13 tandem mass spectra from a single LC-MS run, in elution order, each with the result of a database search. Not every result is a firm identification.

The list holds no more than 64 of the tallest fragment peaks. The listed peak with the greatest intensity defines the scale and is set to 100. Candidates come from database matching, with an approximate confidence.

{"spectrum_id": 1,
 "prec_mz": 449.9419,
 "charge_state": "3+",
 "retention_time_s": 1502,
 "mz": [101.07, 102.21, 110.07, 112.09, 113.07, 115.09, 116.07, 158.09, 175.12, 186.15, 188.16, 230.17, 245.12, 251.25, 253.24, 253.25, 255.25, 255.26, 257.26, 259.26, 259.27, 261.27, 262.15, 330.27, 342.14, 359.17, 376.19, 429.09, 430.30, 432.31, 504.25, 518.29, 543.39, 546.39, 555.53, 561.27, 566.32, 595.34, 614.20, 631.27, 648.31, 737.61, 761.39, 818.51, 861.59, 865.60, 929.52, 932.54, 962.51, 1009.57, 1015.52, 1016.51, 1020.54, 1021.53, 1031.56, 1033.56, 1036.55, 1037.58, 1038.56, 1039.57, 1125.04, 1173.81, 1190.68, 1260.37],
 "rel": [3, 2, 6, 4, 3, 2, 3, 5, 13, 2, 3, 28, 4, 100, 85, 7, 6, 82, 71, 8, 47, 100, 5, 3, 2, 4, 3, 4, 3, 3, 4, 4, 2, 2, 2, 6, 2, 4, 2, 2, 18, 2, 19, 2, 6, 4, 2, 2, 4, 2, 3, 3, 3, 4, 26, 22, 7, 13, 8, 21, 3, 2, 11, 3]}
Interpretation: [TMT6plex]-K[TMT6plex]ISGQNSR (0.90)
Modifications: a TMT 6/10/11-plex tag on the N-terminus and a TMT 6/10/11-plex tag on K1
Precursor error: +0.2 ppm
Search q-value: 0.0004
Assignments: immonium Q (101.07); immonium R-NH3 (112.09); y(1)-NH3 (158.09); y(1) (175.12); whole tag (230.17); y(2)-NH3 (245.12); y(2) (262.15); y(3)-NH3 (359.17); y(3) (376.19); y(4) (504.25); y(5) (561.27); y(6)-NH3 (631.27); y(6) (648.31); y(7) (761.39)

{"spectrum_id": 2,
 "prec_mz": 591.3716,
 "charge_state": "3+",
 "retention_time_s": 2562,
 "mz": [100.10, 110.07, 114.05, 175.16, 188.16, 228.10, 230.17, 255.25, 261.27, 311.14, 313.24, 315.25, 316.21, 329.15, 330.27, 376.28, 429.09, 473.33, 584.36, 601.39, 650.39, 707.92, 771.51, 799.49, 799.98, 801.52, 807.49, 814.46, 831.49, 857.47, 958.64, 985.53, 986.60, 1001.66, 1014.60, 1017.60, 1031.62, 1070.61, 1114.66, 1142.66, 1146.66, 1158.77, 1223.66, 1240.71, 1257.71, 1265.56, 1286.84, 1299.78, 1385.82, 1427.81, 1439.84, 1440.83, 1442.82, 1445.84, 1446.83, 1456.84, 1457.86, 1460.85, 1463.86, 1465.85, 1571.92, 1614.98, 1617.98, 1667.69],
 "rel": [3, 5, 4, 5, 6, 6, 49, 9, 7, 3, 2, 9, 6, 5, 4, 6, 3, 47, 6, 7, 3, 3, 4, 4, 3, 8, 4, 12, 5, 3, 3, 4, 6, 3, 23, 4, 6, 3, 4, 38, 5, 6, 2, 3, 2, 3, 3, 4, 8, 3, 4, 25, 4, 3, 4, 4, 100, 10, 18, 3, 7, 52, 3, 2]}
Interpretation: [Acetyl]-ANTQK[TMT6plex]K[TMT6plex]QPK[TMT6plex] (0.99)
Modifications: acetylation on the N-terminus, a TMT 6/10/11-plex tag on K5, a TMT 6/10/11-plex tag on K6 and a TMT 6/10/11-plex tag on K9
Precursor error: +0.3 ppm
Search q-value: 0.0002
Assignments: b(1) (114.05); b(2) (228.10); whole tag (230.17); b(3)-H2O (311.14); b(3) (329.15); y(1) (376.28); y(2) (473.33); y(3)-NH3 (584.36); y(3) (601.39); b(7)++ (650.39); b(5) (814.46); y(4) (958.64); b(7) (1299.78)

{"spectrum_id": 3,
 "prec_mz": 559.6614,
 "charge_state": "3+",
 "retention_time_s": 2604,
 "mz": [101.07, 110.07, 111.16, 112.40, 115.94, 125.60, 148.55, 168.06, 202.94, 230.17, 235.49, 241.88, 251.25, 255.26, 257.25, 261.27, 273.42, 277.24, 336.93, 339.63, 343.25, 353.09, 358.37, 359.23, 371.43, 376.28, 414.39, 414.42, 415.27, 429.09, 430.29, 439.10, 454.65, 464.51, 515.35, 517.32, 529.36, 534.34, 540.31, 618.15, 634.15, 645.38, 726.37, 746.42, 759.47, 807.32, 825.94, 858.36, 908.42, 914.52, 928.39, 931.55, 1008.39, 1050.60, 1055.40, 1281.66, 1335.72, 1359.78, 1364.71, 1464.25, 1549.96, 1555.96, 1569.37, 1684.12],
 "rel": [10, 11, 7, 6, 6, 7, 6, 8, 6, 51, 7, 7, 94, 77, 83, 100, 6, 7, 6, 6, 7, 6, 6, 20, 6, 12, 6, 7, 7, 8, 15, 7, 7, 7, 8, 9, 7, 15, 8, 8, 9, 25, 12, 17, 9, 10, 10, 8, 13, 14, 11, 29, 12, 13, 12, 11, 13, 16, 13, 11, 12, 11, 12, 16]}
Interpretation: [TMT6plex]-ISSQTPTSNK[TMT6plex]R (0.90)
Modifications: a TMT 6/10/11-plex tag on the N-terminus and a TMT 6/10/11-plex tag on K10
Precursor error: +0.1 ppm
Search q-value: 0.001
Assignments: immonium Q (101.07); whole tag (230.17); b(1) (343.25); b(2) (430.29); y(2)-NH3 (515.35); b(3) (517.32); b(4) (645.38); b(5) (746.42); y(6)-NH3 (914.52); y(6) (931.55)

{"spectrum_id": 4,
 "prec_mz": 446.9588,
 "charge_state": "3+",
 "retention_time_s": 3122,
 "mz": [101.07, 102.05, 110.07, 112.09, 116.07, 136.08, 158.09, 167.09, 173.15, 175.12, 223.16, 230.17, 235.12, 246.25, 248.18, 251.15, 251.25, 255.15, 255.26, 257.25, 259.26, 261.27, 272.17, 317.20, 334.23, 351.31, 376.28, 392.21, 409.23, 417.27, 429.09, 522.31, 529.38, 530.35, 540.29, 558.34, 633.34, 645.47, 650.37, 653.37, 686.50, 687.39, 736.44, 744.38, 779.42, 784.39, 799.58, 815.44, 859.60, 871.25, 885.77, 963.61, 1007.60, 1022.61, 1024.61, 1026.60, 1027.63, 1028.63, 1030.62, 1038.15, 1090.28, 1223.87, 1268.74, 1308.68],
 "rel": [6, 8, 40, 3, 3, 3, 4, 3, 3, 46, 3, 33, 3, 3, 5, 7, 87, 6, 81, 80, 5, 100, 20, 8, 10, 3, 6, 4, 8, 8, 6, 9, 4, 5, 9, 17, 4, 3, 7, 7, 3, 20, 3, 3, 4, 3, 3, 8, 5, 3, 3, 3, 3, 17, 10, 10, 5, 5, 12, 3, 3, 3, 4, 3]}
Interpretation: [TMT6plex]-K[TMT6plex]VLHIDR (0.80) or other (0.20)
Assignments: immonium H (110.07); immonium R-NH3 (112.09); y(1)-NH3 (158.09); y(1) (175.12); whole tag (230.17); y(4) (540.29); y(5) (653.37); b(2) (686.50); b(3) (799.58)

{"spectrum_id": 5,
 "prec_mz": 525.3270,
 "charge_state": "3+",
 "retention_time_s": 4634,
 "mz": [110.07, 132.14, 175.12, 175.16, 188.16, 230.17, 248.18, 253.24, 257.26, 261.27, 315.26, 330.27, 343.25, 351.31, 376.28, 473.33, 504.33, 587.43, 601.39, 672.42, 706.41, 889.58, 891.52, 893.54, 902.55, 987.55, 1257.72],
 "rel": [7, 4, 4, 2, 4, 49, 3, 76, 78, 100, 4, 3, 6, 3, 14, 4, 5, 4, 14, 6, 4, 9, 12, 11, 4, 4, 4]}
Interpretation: [TMT6plex]-K[TMT6plex]WEAPQK[TMT6plex] (0.90)
Modifications: a TMT 6/10/11-plex tag on the N-terminus, a TMT 6/10/11-plex tag on K1 and a TMT 6/10/11-plex tag on K7
Precursor error: -0.3 ppm
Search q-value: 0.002
Assignments: whole tag (230.17); y(1) (376.28); y(2) (504.33); b(1) (587.43); y(3) (601.39); y(4) (672.42); b(3) (902.55); y(6) (987.55)

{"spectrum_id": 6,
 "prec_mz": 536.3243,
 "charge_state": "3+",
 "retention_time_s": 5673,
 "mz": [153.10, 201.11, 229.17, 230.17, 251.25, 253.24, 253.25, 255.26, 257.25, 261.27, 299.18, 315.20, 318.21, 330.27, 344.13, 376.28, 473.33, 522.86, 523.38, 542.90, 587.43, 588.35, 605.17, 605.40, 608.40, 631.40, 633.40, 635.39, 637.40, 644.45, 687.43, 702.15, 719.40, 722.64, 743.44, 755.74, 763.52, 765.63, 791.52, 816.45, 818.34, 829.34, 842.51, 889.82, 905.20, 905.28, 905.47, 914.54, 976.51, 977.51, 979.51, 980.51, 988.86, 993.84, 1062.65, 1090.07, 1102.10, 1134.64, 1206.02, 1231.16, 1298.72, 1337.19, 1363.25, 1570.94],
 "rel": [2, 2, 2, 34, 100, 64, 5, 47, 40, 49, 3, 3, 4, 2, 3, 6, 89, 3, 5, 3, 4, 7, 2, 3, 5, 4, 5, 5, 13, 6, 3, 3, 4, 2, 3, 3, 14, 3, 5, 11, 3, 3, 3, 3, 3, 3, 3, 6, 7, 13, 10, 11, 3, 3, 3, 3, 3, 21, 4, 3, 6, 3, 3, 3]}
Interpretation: [TMT6plex]-K[TMT6plex]GFPMDPK[TMT6plex] (0.99)
Modifications: a TMT 6/10/11-plex tag on the N-terminus, a TMT 6/10/11-plex tag on K1 and a TMT 6/10/11-plex tag on K8
Precursor error: -0.7 ppm
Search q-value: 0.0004
Assignments: whole tag (230.17); int(PMD) (344.13); y(1) (376.28); y(2) (473.33); b(1) (587.43); y(3) (588.35); b(2) (644.45); y(4) (719.40); a(3) (763.52); b(3) (791.52); y(5) (816.45); b(6) (1134.64)

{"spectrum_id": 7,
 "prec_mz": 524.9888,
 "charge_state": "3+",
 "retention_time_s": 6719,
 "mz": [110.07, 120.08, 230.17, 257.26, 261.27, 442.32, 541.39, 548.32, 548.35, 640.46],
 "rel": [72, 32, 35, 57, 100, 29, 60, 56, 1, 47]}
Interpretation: [TMT6plex]-VIVVFTHGDK[TMT6plex] (0.90)
Modifications: a TMT 6/10/11-plex tag on the N-terminus and a TMT 6/10/11-plex tag on K10
Precursor error: +0.3 ppm
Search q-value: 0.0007
Assignments: immonium H (110.07); immonium F (120.08); whole tag (230.17); b(2) (442.32); b(3) (541.39); y(3) (548.32); b(4) (640.46)

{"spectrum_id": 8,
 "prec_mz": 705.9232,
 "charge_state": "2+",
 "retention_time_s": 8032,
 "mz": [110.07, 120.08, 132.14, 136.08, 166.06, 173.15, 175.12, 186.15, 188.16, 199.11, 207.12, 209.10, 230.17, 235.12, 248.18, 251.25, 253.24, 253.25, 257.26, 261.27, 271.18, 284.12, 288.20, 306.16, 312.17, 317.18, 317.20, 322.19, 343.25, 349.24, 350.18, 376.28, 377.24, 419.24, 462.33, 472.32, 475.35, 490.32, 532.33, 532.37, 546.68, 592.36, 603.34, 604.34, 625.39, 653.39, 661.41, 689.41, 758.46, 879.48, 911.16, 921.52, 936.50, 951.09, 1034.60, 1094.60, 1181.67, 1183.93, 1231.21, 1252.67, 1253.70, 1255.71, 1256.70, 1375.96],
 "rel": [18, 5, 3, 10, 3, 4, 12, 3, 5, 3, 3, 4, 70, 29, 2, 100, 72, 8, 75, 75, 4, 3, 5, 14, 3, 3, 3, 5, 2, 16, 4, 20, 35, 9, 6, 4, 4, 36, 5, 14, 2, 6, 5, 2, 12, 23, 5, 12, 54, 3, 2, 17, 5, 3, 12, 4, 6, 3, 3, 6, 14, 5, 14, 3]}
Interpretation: [TMT6plex]-FLYPEGVK[TMT6plex] (0.99)
Modifications: a TMT 6/10/11-plex tag on the N-terminus and a TMT 6/10/11-plex tag on K8
Precursor error: -0.4 ppm
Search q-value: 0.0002
Assignments: immonium F (120.08); immonium Y (136.08); whole tag (230.17); int(PEG) (284.12); a(1) (349.24); y(1) (376.28); b(1) (377.24); a(2) (462.33); y(2) (475.35); b(2) (490.32); y(3) (532.37); a(3) (625.39); b(3) (653.39); y(4) (661.41); y(5) (758.46); b(5) (879.48); y(6) (921.52); b(6) (936.50); y(7) (1034.60)

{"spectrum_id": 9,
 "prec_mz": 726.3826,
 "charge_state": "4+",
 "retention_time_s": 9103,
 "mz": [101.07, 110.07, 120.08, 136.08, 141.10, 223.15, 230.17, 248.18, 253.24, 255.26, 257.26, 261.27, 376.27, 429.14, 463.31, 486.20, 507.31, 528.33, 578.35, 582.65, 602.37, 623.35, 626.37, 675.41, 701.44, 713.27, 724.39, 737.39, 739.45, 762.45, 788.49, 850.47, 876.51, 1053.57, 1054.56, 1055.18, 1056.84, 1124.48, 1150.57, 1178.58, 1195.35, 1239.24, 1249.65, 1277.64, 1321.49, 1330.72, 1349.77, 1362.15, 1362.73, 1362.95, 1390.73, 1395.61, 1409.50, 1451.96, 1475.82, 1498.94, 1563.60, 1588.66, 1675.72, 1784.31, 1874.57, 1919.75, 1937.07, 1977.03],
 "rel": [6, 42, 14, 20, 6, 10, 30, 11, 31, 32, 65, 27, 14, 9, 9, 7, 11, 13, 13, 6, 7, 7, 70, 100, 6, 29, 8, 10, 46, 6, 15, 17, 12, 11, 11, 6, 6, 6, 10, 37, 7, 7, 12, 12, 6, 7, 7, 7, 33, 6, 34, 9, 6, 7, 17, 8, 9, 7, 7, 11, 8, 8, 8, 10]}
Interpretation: [TMT6plex]-LANPHYQPEMQAQTTLINFTVTR (0.90)
Modifications: a TMT 6/10/11-plex tag on the N-terminus
Precursor error: +0.1 ppm
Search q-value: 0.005
Assignments: immonium Q (101.07); immonium H (110.07); immonium F (120.08); immonium Y (136.08); whole tag (230.17); b(3) (528.33); y(5) (623.35); y(6) (737.39); b(5) (762.45); y(7) (850.47); b(7) (1053.57)

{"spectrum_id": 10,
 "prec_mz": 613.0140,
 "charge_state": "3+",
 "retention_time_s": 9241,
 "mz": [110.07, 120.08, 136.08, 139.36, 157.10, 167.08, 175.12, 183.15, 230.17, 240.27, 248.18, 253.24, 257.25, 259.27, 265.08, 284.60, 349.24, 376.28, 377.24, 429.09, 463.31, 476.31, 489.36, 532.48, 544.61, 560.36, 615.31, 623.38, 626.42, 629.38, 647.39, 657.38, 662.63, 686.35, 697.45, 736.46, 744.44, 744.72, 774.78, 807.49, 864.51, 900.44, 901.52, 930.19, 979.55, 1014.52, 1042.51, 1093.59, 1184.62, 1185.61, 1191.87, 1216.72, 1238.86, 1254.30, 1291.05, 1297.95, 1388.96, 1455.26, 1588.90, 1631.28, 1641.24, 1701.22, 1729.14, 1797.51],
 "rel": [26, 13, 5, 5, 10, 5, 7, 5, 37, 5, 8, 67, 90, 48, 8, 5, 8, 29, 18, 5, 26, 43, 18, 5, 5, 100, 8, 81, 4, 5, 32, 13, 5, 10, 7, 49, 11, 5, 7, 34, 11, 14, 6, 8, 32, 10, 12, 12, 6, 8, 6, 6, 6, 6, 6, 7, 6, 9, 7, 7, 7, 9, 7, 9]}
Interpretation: [TMT6plex]-FVFLAGDNPSPSK[TMT6plex] (0.99)
Modifications: a TMT 6/10/11-plex tag on the N-terminus and a TMT 6/10/11-plex tag on K13
Precursor error: +0.8 ppm
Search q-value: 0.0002
Assignments: immonium F (120.08); whole tag (230.17); a(1) (349.24); y(1) (376.28); b(1) (377.24); y(2) (463.31); b(2) (476.31); y(3) (560.36); b(3) (623.38); y(4)-H2O (629.38); y(4) (647.39); b(4) (736.46); y(5) (744.44); b(5) (807.49); b(6) (864.51); b(7) (979.55); b(8) (1093.59)

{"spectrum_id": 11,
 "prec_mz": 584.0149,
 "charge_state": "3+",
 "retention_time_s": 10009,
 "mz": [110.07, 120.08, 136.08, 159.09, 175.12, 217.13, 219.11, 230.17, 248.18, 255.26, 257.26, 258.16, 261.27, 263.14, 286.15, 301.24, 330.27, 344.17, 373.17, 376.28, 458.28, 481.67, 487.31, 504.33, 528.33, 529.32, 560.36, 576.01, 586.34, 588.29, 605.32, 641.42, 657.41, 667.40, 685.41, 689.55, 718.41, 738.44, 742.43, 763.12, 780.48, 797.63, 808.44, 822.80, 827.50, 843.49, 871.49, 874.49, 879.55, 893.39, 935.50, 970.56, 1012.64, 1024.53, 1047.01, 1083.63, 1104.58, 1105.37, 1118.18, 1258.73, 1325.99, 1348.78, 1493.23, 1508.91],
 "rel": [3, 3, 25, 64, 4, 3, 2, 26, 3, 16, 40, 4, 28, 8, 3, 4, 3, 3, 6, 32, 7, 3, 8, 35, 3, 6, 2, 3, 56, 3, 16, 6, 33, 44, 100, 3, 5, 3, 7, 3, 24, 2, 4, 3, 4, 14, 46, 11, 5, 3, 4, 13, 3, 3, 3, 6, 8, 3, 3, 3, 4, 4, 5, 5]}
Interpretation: [TMT6plex]-VEAGVWVLYQK[TMT6plex] (0.99)
Modifications: a TMT 6/10/11-plex tag on the N-terminus and a TMT 6/10/11-plex tag on K11
Precursor error: -0.1 ppm
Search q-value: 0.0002
Assignments: immonium Y (136.08); immonium W (159.09); whole tag (230.17); int(VW-CO) (258.16); int(VW) (286.15); a(1) (301.24); y(1) (376.28); b(2) (458.28); y(2)-NH3 (487.31); y(2) (504.33); b(3) (529.32); b(4) (586.34); a(5) (657.41); y(3) (667.40); b(5) (685.41); y(4) (780.48); a(6) (843.49); b(6) (871.49); y(5) (879.55); b(7) (970.56)

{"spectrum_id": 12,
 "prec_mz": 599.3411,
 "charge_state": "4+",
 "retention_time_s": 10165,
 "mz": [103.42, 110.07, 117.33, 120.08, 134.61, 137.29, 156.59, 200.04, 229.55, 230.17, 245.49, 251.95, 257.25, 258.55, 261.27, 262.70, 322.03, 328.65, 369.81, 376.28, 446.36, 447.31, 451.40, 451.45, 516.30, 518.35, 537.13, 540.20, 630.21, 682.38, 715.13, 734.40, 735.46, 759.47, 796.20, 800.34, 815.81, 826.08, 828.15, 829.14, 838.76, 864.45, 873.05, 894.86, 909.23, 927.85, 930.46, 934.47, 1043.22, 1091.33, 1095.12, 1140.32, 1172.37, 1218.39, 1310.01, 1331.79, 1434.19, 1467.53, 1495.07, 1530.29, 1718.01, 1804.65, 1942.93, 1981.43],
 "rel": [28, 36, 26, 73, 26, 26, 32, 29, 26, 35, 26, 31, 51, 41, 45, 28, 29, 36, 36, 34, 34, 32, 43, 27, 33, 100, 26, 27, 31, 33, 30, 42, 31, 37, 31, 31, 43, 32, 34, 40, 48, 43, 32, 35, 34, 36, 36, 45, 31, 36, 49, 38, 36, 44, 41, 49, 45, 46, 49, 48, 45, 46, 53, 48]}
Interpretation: [TMT6plex]-GQTFAEAVTQPGITFVAAK[TMT6plex] (0.90)
Modifications: a TMT 6/10/11-plex tag on the N-terminus and a TMT 6/10/11-plex tag on K19
Precursor error: -0.3 ppm
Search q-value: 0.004
Assignments: immonium F (120.08); whole tag (230.17); y(1) (376.28); y(2) (447.31); b(3) (516.30); y(3) (518.35); b(5) (734.40); b(7) (934.47)

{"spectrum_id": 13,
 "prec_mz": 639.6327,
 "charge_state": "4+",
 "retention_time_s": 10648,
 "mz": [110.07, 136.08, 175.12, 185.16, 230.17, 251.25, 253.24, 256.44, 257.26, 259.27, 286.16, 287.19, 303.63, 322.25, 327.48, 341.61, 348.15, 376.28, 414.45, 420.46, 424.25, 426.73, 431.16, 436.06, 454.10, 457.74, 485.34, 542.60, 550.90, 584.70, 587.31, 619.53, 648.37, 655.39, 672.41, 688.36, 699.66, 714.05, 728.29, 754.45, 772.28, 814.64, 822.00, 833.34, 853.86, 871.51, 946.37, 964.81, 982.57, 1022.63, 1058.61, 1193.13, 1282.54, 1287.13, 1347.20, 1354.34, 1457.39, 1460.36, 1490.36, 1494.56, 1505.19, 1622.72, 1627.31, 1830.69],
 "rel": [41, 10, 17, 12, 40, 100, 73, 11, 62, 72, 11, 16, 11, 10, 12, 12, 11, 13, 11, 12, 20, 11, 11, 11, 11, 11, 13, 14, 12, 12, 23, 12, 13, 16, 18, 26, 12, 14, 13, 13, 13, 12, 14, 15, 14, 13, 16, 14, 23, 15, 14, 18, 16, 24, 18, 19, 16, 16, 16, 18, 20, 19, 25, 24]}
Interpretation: [TMT6plex]-GHYTIGK[TMT6plex]EIVDLVLDRIR (0.45) or [TMT6plex]-GHYTIGK[TMT6plex]EIVDLVLDRLR (0.45)
Mass alone cannot separate the I and L versions.
Assignments for the first candidate: immonium H (110.07); immonium Y (136.08); y(1) (175.12); whole tag (230.17); b(1) (287.19); b(2) (424.25); b(3) (587.31); y(5)-NH3 (655.39); y(5) (672.41); b(4) (688.36); y(8)-NH3 (982.57)

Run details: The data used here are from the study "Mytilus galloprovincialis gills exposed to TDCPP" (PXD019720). The material is from Mytilus galloprovincialis. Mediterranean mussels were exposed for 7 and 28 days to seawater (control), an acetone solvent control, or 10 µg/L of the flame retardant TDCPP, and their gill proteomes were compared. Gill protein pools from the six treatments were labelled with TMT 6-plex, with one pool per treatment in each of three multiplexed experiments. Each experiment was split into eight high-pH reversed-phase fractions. Sample conditions: run type: fraction series; material: gills; mixed conditions: control, solvent control (acetone) and TDCPP 10 µg/L at 7 and 28 days; extract: high pH reversed-phase peptide fraction; fraction: fraction 7. Protease: trypsin. MS instrument: LTQ Orbitrap Elite.